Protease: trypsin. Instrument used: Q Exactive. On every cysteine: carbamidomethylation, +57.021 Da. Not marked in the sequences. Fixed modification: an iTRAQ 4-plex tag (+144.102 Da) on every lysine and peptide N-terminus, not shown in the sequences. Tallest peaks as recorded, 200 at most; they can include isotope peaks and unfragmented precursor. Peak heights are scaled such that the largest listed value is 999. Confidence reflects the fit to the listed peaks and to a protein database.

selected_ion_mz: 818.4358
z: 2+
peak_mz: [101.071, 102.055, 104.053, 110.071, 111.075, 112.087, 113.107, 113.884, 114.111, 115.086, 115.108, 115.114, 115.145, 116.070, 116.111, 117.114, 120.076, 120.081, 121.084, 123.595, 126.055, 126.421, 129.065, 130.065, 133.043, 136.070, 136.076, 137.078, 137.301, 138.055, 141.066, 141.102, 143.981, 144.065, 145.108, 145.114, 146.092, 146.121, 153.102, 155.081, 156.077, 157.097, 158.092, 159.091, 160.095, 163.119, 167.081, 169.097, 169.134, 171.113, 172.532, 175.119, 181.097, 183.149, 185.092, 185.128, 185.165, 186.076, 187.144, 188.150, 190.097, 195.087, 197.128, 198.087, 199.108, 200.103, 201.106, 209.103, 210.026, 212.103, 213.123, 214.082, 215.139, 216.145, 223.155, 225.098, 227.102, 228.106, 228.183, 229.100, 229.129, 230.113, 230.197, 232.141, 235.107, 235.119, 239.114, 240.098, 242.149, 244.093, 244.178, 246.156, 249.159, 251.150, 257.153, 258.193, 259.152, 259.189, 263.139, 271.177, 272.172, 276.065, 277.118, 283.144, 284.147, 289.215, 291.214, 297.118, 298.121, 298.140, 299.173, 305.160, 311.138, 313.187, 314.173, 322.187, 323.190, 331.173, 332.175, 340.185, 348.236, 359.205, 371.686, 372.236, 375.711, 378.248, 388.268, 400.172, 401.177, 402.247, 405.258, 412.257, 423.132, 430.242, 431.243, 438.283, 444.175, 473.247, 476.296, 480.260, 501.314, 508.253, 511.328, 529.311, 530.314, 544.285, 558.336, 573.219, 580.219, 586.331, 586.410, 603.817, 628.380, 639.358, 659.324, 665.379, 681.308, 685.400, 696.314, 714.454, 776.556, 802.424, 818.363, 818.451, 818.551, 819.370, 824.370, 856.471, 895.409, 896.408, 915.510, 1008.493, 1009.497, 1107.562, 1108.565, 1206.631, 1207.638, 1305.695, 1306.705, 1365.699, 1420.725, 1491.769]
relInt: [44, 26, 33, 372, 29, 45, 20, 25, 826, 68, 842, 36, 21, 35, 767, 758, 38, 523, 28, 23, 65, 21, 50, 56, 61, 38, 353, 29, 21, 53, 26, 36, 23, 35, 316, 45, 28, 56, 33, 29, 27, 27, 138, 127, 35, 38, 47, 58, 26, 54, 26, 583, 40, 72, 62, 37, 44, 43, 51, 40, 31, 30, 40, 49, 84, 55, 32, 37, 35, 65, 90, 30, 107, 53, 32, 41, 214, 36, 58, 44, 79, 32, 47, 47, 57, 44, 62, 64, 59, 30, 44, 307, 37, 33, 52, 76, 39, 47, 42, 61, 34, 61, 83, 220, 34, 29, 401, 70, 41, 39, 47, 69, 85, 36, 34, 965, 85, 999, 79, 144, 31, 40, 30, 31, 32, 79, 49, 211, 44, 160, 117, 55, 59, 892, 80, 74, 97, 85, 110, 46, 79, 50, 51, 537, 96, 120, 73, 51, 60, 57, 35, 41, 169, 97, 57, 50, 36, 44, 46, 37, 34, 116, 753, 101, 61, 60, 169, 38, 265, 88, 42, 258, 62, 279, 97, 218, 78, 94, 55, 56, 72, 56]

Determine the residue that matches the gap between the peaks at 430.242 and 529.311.
The gap is 99.069, which matches valine (V), residue mass 99.068.

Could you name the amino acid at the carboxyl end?
Arginine, written R.

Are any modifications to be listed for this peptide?
No, none.

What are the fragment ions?
int(AG-CO)	101.071
imm R-NH3	112.087
reporter ion	114.111
reporter ion	115.108
reporter ion	115.114
reporter ion	116.111
reporter ion	117.114
imm F	120.081
imm F+i	121.084
int(AG)	129.065
imm C(cam)	133.043
tag ion	145.108
y1-NH3	158.092
int(AV)	171.113
y1	175.119
int(LA)	185.128
a1	188.150
int(AGA)	200.103
b1	216.145
int(LAG)	242.149
int(CD)	276.065
int(AGAV)	299.173
y2-NH3	305.160
int(LAGA)	313.187
int(DVV)	314.173
y2	322.187
y2+i	323.190
b2	331.173
b2+i	332.175
a3	402.247
int(CDF)	423.132
b3	430.242
b3+i	431.243
a4	501.314
b4	529.311
b4+i	530.314
y4-NH3	580.219
y11^2	603.817
b5	628.380
y5	696.314
y7	824.370
y8	895.409
y8+i	896.408
y9	1008.493
y9+i	1009.497
y10	1107.562
y10+i	1108.565
y11	1206.631
y11+i	1207.638
y12	1305.695
y12+i	1306.705
y13	1420.725

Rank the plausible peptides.
ADVVVLAGAVCDFR, probability 0.99

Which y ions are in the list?
y1, y2, y5, y7, y8, y9, y10, y11, y12 and y13.

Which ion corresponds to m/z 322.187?
That peak, m/z 322.187, is y2: the last 2 residues (FR), charge 1+.

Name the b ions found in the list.
b1, b2, b3, b4 and b5.